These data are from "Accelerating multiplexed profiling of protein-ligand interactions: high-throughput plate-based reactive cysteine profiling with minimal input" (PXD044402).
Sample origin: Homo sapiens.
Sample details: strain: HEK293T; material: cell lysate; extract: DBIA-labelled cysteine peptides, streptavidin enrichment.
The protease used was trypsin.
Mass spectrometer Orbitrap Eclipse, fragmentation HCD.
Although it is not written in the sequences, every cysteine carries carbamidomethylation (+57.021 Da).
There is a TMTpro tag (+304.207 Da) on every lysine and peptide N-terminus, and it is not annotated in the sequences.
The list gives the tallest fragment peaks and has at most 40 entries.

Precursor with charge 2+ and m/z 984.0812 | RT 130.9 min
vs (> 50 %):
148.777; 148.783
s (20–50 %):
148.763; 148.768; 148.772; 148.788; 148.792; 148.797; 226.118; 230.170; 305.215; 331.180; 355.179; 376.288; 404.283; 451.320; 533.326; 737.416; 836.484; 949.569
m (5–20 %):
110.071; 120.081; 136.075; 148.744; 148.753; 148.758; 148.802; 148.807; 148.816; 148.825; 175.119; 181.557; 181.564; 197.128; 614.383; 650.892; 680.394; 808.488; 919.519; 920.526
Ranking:
1. VEFGVLVSFAYK | almost certain
Molecular formula: C83[13C]14H149N15[15N]4O23 | Precursor mass error: +2.7 ppm | Share of listed intensity explained: 31% | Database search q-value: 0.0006 | Protein's organism: Homo sapiens
Peak assignments: y1 at 451.320 | y2 at 614.383 | y5 at 919.519 | b1 at 404.283 | b2 at 533.326 | b3 at 680.394 | b4 at 737.416 | b5 at 836.484 | b6 at 949.569 | a1 at 376.288 | a5 at 808.488 | Imm-F at 120.081 | Imm-Y at 136.075 | intact tag at 305.215 | y5 iso1 at 920.526